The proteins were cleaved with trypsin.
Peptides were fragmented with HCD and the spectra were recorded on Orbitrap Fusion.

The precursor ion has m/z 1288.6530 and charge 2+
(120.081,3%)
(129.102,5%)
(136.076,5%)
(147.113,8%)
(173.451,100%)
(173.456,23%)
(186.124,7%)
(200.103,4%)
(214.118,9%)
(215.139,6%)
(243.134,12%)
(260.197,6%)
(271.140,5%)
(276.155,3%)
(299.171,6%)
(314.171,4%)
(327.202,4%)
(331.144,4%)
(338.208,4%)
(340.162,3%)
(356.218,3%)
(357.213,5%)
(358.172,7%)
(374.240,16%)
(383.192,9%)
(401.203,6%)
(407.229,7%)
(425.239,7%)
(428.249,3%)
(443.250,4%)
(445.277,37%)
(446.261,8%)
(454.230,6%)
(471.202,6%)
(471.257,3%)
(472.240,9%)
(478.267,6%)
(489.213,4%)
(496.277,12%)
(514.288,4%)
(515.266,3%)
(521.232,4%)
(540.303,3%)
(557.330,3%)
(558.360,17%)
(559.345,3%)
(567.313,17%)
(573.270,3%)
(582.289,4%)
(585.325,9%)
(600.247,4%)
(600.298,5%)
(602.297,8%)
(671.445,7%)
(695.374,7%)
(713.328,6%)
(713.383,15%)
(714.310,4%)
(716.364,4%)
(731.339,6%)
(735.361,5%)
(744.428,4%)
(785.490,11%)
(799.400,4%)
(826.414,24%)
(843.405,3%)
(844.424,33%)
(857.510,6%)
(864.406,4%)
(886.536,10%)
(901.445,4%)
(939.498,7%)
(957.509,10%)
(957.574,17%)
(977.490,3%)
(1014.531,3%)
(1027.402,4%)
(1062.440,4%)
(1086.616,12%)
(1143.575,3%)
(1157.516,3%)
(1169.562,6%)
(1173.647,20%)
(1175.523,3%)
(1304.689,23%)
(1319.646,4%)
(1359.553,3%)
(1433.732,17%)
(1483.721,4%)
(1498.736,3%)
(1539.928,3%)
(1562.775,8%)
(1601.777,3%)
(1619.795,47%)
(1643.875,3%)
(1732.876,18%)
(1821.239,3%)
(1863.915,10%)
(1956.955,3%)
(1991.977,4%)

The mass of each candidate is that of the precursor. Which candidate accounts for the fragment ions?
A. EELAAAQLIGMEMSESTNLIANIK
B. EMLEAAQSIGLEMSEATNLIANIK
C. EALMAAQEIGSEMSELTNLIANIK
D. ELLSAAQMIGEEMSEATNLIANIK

Candidate D.

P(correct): 99%
Peak identities: 1619.795 [y15]; 445.277 [y4]; 844.424 [b8]; 826.414 [b8-H2O]; 1304.689 [y12]; 1173.647 [y11]; 1732.876 [y16]; 1433.732 [y13]; 957.574 [y9]; 558.360 [y5]; 567.313 [b6-H2O]; 374.240 [y3]; 713.383 [b7]; 243.134 [b2]; 496.277 [b5-H2O]; 1086.616 [y10]; 785.490 [y7]; 886.536 [y8]; 957.509 [b9]; 1863.915 [y17]; 585.325 [b6]; 147.113 [y1]; 1562.775 [y14]; 939.498 [b9-H2O]; 671.445 [y6]; 695.374 [b7-H2O]; 425.239 [b4-H2O]; 358.172 [internal SAAQ]; 260.197 [y2]; 299.171 [internal IAN]; 215.139 [a2]; 357.213 [y3-NH3]; 129.102 [y1-H2O]; 271.140 [internal AAQ]; 331.144 [internal AQM]; 200.103 [internal AQ]; 514.288 [b5]; 338.208 [b3-H2O]; 443.250 [b4]; 1991.977 [y18]; 1143.575 [b11]; 557.330 [a6]; 428.249 [y4-NH3]; 1601.777 [y15-H2O]; 1014.531 [b10]; 356.218 [b3]